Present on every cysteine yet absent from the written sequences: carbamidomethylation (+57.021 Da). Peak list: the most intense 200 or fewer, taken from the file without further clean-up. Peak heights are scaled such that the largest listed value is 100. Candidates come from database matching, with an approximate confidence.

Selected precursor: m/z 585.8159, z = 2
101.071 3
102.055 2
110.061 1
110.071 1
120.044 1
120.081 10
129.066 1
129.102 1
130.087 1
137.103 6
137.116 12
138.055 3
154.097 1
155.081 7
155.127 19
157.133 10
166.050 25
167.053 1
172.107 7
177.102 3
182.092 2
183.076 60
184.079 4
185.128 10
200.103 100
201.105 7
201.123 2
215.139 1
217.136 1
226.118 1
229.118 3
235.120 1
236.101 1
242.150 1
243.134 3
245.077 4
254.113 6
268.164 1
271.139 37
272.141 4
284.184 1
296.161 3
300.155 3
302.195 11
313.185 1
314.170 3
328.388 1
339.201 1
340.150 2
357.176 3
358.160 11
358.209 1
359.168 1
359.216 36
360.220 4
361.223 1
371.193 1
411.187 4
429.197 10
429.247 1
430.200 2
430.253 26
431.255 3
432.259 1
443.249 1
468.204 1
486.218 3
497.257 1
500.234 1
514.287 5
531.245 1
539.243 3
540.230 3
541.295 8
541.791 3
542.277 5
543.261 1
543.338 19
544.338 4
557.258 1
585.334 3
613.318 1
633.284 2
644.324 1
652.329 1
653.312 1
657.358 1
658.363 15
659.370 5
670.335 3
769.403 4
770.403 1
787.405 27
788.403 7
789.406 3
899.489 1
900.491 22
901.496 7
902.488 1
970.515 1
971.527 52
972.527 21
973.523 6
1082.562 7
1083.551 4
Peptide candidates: {"AQALEDLAGFK[Label:13C(6)15N(2)]": "low, 50%", "AQAIEDLAGFK[Label:13C(6)15N(2)]": "low, 50%"}
I/L variants: identical fragment masses.
Assignments, taking the likeliest candidate:
| m/z | ion |
|---|---|
| 155.127 | y1 +K[Label:13C(6)15N(2)] |
| 302.195 | y2 +F |
| 359.216 | y3 +G |
| 430.253 | y4 +A |
| 543.338 | y5 +L |
| 658.363 | y6 +D |
| 787.405 | y7 +E |
| 900.491 | y8 +L |
| 971.527 | y9 +A |
| 200.103 | b2 +AQ |
| 271.139 | b3 +A |
| 137.116 | y1-H2O |
| 284.184 | y2-H2O |
| 769.403 | y7-H2O |
| 1082.562 | y10-NH3 |
| 541.295 | y10-H2O^2 |
| 182.092 | b2-H2O |
| 183.076 | b2-NH3 |
| 254.113 | b3-NH3 |
| 172.107 | a2 |
| 129.066 | internal-AG |
| 157.133 | internal-AL-CO |
| 185.128 | internal-AL |
| 201.123 | internal-DL-CO |
| 215.139 | internal-LE-CO |
| 229.118 | internal-DL |
| 242.150 | internal-LAG |
| 243.134 | internal-LE |
| 245.077 | internal-ED |
| 296.161 | internal-ALE-H2O |
| 300.155 | internal-DLA |
| 313.185 | internal-QAL |
| 314.170 | internal-ALE |
| 340.150 | internal-LED-H2O |
| 357.176 | internal-DLAG |
| 358.160 | internal-LED |
| 429.197 | internal-ALED |
| 101.071 | imm(Q) |
| 102.055 | imm(E) |
| 120.081 | imm(F) |
| 184.079 | b2-NH3+i |
| 201.105 | b2+i |
| 272.141 | b3+i |
| 360.220 | y3+i |
| 361.223 | y3+2i |
| 430.200 | internal-ALED+i |
| 431.255 | y4+i |
| 432.259 | y4+2i |
| 541.791 | y10-H2O^2+i |
| 544.338 | y5+i |
| 659.370 | y6+i |
| 770.403 | y7-H2O+i |
| 788.403 | y7+i |
| 789.406 | y7+2i |
| 901.496 | y8+i |
| 972.527 | y9+i |
| 973.523 | y9+2i |

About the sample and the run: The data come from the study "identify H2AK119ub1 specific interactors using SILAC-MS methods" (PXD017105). Organism(s): Homo sapiens. Conditions of this sample: strain: HEK293T; material: nuclear extract pull-down; extract: mononucleosome pull-down, in-gel digest; bait: H2AK119ub1 mononucleosome and unmodified H2A mononucleosome mixed. The digest was prepared with trypsin. Acquired on Q Exactive with HCD.